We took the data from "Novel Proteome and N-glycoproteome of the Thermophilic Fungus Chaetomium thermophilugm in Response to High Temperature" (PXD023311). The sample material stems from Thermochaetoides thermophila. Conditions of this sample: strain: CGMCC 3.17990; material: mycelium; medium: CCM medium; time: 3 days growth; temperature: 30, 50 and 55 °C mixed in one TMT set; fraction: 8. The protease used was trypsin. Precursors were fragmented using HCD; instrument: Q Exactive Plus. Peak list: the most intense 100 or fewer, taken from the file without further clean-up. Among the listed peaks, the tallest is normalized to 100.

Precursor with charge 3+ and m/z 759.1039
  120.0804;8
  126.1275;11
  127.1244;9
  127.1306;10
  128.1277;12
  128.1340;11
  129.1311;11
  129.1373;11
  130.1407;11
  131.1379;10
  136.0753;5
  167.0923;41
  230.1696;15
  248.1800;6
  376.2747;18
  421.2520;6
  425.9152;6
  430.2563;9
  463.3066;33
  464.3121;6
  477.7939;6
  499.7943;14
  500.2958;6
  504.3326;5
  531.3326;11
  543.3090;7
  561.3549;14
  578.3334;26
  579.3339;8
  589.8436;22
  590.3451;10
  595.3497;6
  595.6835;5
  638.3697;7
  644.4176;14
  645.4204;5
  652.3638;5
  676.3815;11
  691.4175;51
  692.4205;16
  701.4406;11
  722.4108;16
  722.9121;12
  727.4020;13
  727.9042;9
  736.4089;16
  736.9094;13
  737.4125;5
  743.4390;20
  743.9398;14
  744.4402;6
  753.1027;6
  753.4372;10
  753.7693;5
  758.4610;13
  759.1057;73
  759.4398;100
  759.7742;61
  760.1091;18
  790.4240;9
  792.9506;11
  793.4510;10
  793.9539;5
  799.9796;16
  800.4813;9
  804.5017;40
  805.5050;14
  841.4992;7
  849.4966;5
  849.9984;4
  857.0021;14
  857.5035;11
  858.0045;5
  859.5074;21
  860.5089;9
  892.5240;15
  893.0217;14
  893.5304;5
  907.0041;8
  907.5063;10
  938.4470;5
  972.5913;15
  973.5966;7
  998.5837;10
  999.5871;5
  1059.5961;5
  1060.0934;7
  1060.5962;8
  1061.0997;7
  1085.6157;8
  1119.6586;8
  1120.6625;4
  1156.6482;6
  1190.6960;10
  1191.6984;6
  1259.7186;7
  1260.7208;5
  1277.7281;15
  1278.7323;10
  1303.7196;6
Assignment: (tmt)-STLINTIFASH(cam)LIDSK(tmt)
P(correct): 90%
Other possibilities: -
Formula: C97[13C]8H173N23[15N]2O30
Theoretical neutral mass: 2274.2989 Da
Bonds covered: 12 of 15
Observed mass: 2274.290 Da
Order not shown by the fragments: S1-L3, N5-T6
Peak annotations:
ion	m/z
y1	376.2747
y2	463.3066
y3	578.3334
y4	691.4175
y5	804.5017
y6	998.5837
y6++	499.7943
y7	1085.6157
y7++	543.3090
y8	1156.6482
y9	1303.7196
y9++	652.3638
b3	531.3326
b4	644.4176
b6	859.5074
b7	972.5913
b8	1119.6586
b9	1190.6960
b10	1277.7281
b11++	736.4089
b12++	792.9506
b13++	849.4966
b14++	907.0041
b6-H2O	841.4992
b10-H2O	1259.7186
b11-H2O++	727.4020
precursor-H2O+++	753.1027
precursor-NH3+++	753.4372
precursor+++	759.1057
internal H(cam)LI	421.2520
immonium F	120.0804
cleaved tag	230.1696
reporter ion	126.1275
reporter ion	127.1244
reporter ion	127.1306
reporter ion	128.1277
reporter ion	128.1340
reporter ion	129.1311
reporter ion	129.1373
reporter ion	130.1407
reporter ion	131.1379
y2 13C	464.3121
y6++ 13C	500.2958
y3 13C	579.3339
b4 13C	645.4204
y4 13C	692.4205
b11-H2O++ 13C	727.9042
b11++ 13C	736.9094
b11++ 13C2	737.4125
precursor-NH3+++ 13C	753.7693
precursor+++ 13C	759.4398
precursor+++ 13C2	759.7742
precursor+++ 13C3	760.1091
b12++ 13C	793.4510
b12++ 13C2	793.9539
y5 13C	805.5050
b13++ 13C	849.9984
b6 13C	860.5089
b14++ 13C	907.5063
b7 13C	973.5966
y6 13C	999.5871
b8 13C	1120.6625
b9 13C	1191.6984
b10-H2O 13C	1260.7208
b10 13C	1278.7323